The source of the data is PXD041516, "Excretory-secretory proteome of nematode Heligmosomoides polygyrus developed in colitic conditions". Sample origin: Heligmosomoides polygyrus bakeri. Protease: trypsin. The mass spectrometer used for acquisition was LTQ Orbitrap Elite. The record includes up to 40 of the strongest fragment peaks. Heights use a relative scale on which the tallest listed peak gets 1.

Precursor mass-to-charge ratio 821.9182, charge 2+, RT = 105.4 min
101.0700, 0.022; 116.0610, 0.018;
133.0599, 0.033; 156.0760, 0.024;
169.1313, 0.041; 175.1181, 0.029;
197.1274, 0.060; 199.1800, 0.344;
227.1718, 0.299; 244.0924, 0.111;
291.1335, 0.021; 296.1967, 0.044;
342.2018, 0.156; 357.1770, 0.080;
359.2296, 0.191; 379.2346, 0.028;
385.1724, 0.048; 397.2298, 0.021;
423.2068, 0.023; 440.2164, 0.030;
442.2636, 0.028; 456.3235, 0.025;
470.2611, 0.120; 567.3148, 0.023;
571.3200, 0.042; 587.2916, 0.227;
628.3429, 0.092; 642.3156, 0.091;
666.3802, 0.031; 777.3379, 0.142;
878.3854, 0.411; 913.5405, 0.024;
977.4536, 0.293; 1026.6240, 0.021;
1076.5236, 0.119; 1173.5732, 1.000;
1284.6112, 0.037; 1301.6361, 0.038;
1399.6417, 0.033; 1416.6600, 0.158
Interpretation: LIDQPVVTC(+45.99)GPDAIR - 99%
PTMs: methylthio (MMTS) blocking on C9 | Backbone bonds with an ion: 10 of 14 | Neutral mass: 1641.822 Da | Order not shown by the fragments: P11-I14
Labelled peaks:
| m/z | ion |
|---|---|
| 175.1181 | y1 |
| 571.3200 | y5 |
| 628.3429 | y6 |
| 777.3379 | y7 |
| 878.3854 | y8 |
| 977.4536 | y9 |
| 1076.5236 | y10 |
| 1173.5732 | y11 |
| 587.2916 | y11²⁺ |
| 1301.6361 | y12 |
| 1416.6600 | y13 |
| 342.2018 | b3 |
| 470.2611 | b4 |
| 567.3148 | b5 |
| 666.3802 | b6 |
| 642.3156 | y12-H2O²⁺ |
| 1399.6417 | y13-NH3 |
| 199.1800 | a2 |
| 442.2636 | a4 |
| 197.1274 | int PV |
| 244.0924 | int DQ |
| 296.1967 | int PVV |
| 357.1770 | int IDQ |
| 440.2164 | int DQPV |
| 101.0700 | immonium Q |